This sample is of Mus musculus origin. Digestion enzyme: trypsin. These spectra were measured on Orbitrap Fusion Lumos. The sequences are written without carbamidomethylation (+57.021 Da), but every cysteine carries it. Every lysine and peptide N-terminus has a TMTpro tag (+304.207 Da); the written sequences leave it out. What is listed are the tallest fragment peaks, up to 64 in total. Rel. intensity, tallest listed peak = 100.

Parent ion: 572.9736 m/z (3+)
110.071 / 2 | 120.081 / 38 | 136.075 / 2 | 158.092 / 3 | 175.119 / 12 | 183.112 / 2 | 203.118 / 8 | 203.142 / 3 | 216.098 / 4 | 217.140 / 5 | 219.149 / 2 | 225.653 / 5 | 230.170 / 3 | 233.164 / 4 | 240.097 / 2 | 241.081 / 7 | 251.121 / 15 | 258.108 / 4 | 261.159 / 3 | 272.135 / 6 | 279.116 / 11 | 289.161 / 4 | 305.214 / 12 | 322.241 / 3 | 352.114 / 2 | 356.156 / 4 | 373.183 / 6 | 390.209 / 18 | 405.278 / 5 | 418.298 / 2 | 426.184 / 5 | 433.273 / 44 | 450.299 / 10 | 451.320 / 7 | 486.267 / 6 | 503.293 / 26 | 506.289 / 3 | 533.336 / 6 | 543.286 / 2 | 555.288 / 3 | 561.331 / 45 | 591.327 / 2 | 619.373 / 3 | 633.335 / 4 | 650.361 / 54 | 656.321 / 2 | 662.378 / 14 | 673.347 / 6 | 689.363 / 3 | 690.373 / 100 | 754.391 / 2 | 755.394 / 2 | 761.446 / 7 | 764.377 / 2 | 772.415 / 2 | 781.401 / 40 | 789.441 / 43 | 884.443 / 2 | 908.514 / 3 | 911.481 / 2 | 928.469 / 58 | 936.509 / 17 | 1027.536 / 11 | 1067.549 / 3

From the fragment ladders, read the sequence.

Converting the precursor at m/z 572.9736 (3+) to neutral mass gives 1715.899 Da.

From a start of water plus a proton (19.018), the y ions read from the C-terminal end:
y1 175.119: +156.101 = R
y2 289.161: +114.042 = N
y3 390.209: +101.048 = T
y4 503.293: +113.084 = L/I
y5 650.361: +147.068 = F
y6 781.401: +131.040 = M
y7 928.469: +147.068 = F
y8 1027.536: +99.067 = V
Interval from the last y ion to the full peptide (MH+): 689.37 = a gap of unknown composition

b ions read from the N-terminal end; the starting point is a proton (1.007):
b1 433.273: +432.266 = Q with the terminal +304.21
b2 561.331: +128.058 = Q
b3 690.373: +129.042 = E
b4 789.441: +99.068 = V
b5 936.509: +147.068 = F
b6 1067.549: +131.040 = M

The matched sequence, QQEVFMFLTNR, has a theoretical mass of 1715.899 Da. Caveat: nothing in these steps tells L from I.

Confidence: 0.99
Marked peaks:
* 175.12 = y1
* 289.16 = y2
* 390.21 = y3
* 503.29 = y4
* 650.36 = y5
* 781.40 = y6
* 928.47 = y7
* 1027.54 = y8
* 433.27 = b1
* 561.33 = b2
* 690.37 = b3
* 789.44 = b4
* 936.51 = b5
* 1067.55 = b6
* 158.09 = y1-NH3
* 272.14 = y2-NH3
* 373.18 = y3-NH3
* 486.27 = y4-NH3
* 633.34 = y5-NH3
* 764.38 = y6-NH3
* 673.35 = b3-NH3
* 772.42 = b4-NH3
* 405.28 = a1
* 533.34 = a2
* 662.38 = a3
* 761.45 = a4
* 908.51 = a5
* 216.10 = int TN
* 233.16 = int FL-CO
* 240.10 = int QE-H2O
* 251.12 = int FM-CO
* 258.11 = int QE
* 261.16 = int FL
* 279.12 = int FM
* 426.18 = int FMF
* 120.08 = F immonium
* 305.21 = tag ion